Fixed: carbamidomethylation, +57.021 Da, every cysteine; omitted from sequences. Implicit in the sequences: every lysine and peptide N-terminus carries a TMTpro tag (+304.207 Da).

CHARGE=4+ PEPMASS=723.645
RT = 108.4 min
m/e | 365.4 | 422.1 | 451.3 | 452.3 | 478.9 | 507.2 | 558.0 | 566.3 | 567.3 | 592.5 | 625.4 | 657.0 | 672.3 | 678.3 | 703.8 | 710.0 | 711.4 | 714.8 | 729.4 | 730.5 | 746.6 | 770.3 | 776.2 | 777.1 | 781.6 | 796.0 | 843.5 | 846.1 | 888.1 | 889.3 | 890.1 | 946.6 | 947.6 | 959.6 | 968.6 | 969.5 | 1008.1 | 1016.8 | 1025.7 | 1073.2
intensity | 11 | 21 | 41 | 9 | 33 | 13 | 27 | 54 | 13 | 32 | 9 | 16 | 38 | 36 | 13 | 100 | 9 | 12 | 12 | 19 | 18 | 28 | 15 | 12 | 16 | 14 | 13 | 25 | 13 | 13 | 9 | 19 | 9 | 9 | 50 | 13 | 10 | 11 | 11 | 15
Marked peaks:
566.3 → y(2)
968.6 → y(15)++
451.3 → y(1)
478.9 → b(6)++
846.1 → y(12)++
730.5 → b(4) or b(11)++
946.6 → b(15)++
781.6 → y(11)++
657.0 → b(10)-H2O++
843.5 → b(5)
888.1 → b(14)-H2O++
567.3 → y(2) 13C
729.4 → y(3)
365.4 → y(3)++
452.3 → y(1) 13C
711.4 → y(3)-H2O
First choice: LLAQLLGTSEEDSMVGTLYDK (0.99)
Modified residues: only the fixed ones
Calculated mass: 2890.5495 Da
Intensity explained: 42%
Bond coverage: 8 of 20
Taxon: Homo sapiens
Precursor neutral mass: 2890.551 Da
Order not shown by the fragments: L1-L5, G7-S9, E11-V15, G16-L18

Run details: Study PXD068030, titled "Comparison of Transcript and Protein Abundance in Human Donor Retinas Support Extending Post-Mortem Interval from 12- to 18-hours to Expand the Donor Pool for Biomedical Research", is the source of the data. The sample derives from Homo sapiens. Retina punches were lysed in SDS/TEAB by bead beating and sonication, then S-Trap trypsin digested and TMTpro 16-plex labelled. The mixture was split into 20 online high-pH fractions, then run on low-pH 140-min RP LC on an Orbitrap Eclipse with SPS-MS3. Recorded for this sample: material: retina (macular punch inferior to fovea); mixed in multiplex: post-mortem interval 12 h and 18 h, 7 donors; fraction: high pH fraction 34% acetonitrile. The proteins were cleaved with trypsin. For these measurements the instrument was Orbitrap Eclipse and fragmentation was done by CID. MS2 resolution: low (0.5 m/z tolerance).